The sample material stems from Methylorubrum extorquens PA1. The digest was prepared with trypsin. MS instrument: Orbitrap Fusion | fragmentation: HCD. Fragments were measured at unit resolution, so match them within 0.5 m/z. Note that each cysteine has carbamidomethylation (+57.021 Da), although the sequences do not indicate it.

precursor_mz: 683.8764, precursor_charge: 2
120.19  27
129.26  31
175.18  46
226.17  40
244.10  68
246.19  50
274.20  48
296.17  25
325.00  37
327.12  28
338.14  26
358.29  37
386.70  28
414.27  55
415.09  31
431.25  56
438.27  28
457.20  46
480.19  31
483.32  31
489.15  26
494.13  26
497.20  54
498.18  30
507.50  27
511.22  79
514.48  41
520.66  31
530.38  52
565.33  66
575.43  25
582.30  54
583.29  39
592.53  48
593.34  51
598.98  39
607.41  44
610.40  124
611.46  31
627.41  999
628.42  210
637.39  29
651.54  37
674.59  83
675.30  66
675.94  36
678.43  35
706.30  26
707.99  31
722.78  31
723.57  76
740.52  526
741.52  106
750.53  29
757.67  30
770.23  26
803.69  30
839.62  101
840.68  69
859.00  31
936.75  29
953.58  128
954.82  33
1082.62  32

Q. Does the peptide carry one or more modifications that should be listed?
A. No, nothing to report.

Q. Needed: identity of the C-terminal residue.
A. Arginine, R.

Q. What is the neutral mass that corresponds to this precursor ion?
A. Mass (neutral) 1365.738 Da, computed as (m/z − 1.00728) × 2.

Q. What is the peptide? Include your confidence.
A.
1. IGNENVLPVGAQR [99%]

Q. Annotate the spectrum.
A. 627.41 y(6) or b(6), 740.52 y(7), 953.58 y(9), 610.40 y(6)-NH3 or b(6)-NH3, 741.52 y(7) M+1, 839.62 y(8), 674.59 precursor-H2O^2, 511.22 b(5)-NH3, 840.68 y(8) M+1, 431.25 y(4), 530.38 y(5), 175.18 y(1), 1082.62 y(10)

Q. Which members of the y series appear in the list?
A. y1, y4, y5, y7, y8, y9 and y10.

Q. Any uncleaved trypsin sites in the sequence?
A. There are none.

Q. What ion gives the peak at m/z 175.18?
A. Identity of m/z 175.18: y(1) - the last residue (R), charge 1+.